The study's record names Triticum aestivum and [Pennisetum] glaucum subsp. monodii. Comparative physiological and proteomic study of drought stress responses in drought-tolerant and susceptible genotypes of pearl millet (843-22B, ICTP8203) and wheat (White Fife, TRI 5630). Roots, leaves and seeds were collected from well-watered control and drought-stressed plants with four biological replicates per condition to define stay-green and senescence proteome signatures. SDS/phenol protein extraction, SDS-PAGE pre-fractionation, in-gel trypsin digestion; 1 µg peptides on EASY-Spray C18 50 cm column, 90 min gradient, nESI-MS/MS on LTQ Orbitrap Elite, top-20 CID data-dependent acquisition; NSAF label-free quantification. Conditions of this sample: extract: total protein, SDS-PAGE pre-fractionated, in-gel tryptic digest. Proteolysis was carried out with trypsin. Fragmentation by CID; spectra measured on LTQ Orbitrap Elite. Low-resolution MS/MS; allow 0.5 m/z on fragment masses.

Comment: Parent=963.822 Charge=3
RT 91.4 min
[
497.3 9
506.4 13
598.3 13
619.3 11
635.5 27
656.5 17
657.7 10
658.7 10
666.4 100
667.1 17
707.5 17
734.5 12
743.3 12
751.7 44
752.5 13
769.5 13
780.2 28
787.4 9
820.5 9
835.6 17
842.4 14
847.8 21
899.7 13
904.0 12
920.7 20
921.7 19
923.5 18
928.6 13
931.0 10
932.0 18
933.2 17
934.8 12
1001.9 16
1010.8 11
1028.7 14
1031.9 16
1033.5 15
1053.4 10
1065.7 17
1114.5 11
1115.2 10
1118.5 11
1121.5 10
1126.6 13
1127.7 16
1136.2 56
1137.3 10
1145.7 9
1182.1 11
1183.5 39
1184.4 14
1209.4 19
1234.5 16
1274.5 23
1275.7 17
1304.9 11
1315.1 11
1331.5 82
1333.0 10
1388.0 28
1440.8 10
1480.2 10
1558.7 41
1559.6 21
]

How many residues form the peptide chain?
The peptide is 26 residues long.

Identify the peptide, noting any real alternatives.
- YTIQLPTDVNEIK[+43.0058]PGQDVTVTTDNGK, 0.90

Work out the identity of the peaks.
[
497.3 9 unknown
506.4 13 b4+
598.3 13 unknown
619.3 11 b5+
635.5 27 y6+
656.5 17 unknown
657.7 10 unknown
658.7 10 unknown
666.4 100 y13++
667.1 17 unknown
707.5 17 unknown
734.5 12 y7+
743.3 12 unknown
751.7 44 y14++
752.5 13 unknown
769.5 13 unknown
780.2 28 b13++
787.4 9 unknown
820.5 9 unknown
835.6 17 y8+
842.4 14 unknown
847.8 21 unknown
899.7 13 unknown
904.0 12 unknown
920.7 20 unknown
921.7 19 unknown
923.5 18 unknown
928.6 13 unknown
931.0 10 unknown
932.0 18 unknown
933.2 17 unknown
934.8 12 unknown
1001.9 16 unknown
1010.8 11 unknown
1028.7 14 unknown
1031.9 16 unknown
1033.5 15 unknown
1053.4 10 unknown
1065.7 17 unknown
1114.5 11 unknown
1115.2 10 unknown
1118.5 11 unknown
1121.5 10 unknown
1126.6 13 unknown
1127.7 16 unknown
1136.2 56 y21++
1137.3 10 unknown
1145.7 9 b10+
1182.1 11 unknown
1183.5 39 unknown
1184.4 14 unknown
1209.4 19 unknown
1234.5 16 y12+
1274.5 23 b11+
1275.7 17 unknown
1304.9 11 unknown
1315.1 11 unknown
1331.5 82 y13+
1333.0 10 unknown
1388.0 28 unknown
1440.8 10 unknown
1480.2 10 unknown
1558.7 41 b13+
1559.6 21 b13+ isotope
]